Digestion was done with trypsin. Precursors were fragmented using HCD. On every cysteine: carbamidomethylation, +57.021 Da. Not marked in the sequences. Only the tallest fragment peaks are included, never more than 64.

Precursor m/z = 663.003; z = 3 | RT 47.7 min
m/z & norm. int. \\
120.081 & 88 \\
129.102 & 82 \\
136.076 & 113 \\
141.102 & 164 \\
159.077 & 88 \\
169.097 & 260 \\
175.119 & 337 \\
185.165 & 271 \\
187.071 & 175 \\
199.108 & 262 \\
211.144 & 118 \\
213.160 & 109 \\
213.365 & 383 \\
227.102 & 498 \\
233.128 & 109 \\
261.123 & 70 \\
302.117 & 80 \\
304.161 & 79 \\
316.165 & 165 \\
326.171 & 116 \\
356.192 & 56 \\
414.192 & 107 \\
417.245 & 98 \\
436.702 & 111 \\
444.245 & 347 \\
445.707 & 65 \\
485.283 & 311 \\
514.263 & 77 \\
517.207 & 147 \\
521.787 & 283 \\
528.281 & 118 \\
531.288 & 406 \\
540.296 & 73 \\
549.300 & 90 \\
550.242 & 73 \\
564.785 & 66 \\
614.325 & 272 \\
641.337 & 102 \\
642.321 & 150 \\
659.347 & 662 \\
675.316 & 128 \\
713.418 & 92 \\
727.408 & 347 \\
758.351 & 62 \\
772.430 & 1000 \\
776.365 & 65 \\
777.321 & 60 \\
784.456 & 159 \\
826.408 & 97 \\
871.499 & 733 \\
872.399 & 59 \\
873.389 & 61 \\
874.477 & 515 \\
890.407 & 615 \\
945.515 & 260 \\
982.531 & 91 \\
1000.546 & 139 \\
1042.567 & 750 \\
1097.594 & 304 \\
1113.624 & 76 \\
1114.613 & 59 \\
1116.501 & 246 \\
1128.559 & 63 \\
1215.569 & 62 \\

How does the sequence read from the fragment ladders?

Neutral mass 1985.987 Da (precursor m/z 663.003, 3+).

For the y series, read from the C-terminus and start from water plus a proton (19.018):
y1 175.119: +156.101 = R
y2 304.161: +129.042 = E
y3 417.245: +113.084 = L/I
y4 531.288: +114.043 = N
y5 659.347: +128.059 = Q
y6 772.430: +113.083 = L/I
y7 871.499: +99.069 = V
y8 1000.546: +129.047 = E
y9 1097.594: +97.048 = P
Subtract the last y ion from the whole peptide (MH+): 889.40 = a gap, not read here

b series, N-terminal residue first, counted from a proton (1.007):
b2 211.144: +210.137 = a gap, perhaps L/I + P
b ion 528.281: +317.137 = a gap, perhaps M + W
b ion 675.316: +147.035 = M(+15.99)
b ion 776.365: +101.049 = T
b ion 890.407: +114.042 = N
b ion 1116.501: +226.094 = a gap, perhaps E + P
b ion 1215.569: +99.068 = V

Result: (210.137 Da)(317.137 Da)M[Oxidation]TNPEVLQNLER, incomplete where a mass is shown. Read L as L or I.

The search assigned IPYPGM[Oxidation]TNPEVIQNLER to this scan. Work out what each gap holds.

IP weighs 210.137, for the gap of 210.137.
YPG weighs 317.138, for the gap of 317.137.
Calculated mass 1985.988 Da; observed 1985.987 Da.

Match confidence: 99%
Assignments: {"136.076": "immonium Y", "175.119": "y1", "185.165": "VI-28 internal", "199.108": "PE-28 internal", "211.144": "b2", "213.160": "VI internal", "227.102": "PE internal", "233.128": "PY-28 internal", "261.123": "PY internal", "302.117": "PGM[Oxidation] internal", "304.161": "y2", "326.171": "PEV internal", "356.192": "b3-18", "417.245": "y3", "514.263": "y4-17", "517.207": "PGM[Oxidation]TN internal", "528.281": "b5", "531.288": "y4", "540.296": "y9-18^2+", "549.300": "y9^2+", "641.337": "y5-18", "642.321": "y5-17", "659.347": "y5", "675.316": "b6", "758.351": "b7-18", "772.430": "y6", "776.365": "b7", "826.408": "b8-64", "871.499": "y7", "872.399": "b8-18", "890.407": "b8", "982.531": "y8-18", "1000.546": "y8", "1097.594": "y9", "1116.501": "b10", "1215.569": "b11"}